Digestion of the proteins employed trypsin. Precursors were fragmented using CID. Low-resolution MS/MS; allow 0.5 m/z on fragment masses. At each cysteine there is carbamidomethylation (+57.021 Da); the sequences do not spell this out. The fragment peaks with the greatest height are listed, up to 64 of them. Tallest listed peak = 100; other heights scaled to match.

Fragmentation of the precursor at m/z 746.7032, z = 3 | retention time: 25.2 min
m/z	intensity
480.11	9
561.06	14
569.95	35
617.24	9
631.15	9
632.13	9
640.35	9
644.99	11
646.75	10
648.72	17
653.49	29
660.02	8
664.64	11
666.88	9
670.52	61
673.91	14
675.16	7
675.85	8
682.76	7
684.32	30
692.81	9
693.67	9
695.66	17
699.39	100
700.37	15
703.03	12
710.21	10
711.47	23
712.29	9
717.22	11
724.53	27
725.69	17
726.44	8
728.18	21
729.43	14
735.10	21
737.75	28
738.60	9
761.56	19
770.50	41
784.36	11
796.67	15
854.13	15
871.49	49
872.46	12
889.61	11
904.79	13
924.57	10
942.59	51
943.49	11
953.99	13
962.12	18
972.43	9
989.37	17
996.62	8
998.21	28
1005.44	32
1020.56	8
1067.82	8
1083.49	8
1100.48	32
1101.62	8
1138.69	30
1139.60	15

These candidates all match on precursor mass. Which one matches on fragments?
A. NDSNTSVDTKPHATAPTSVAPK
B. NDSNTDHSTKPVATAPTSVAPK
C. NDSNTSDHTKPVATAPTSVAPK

NDSNTDHSTKPVATAPTSVAPK, labeled B.

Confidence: 99%
Peaks accounted for: y7 at 699.39, y20 3+ at 670.52, y10 at 942.59, y9 at 871.49, y8 at 770.50, y12 2+ or y17 3+ at 569.95, b10 at 1100.48, y20 2+ at 1005.44, b13 2+ or y14 2+ at 684.32, y12 at 1138.69, b20 2+ at 998.21, b14 2+ at 735.10, y15 2+ at 728.18, b15-H2O 2+ at 761.56, y16 2+ at 796.67, y7 M+1 at 700.37, y17 2+ at 854.13, y12 M+1 at 1139.60, y9 M+1 at 872.46, y10 M+1 at 943.49, b7 at 784.36, y10-H2O at 924.57, b9 at 972.43, b10 M+1 at 1101.62, b10-NH3 at 1083.49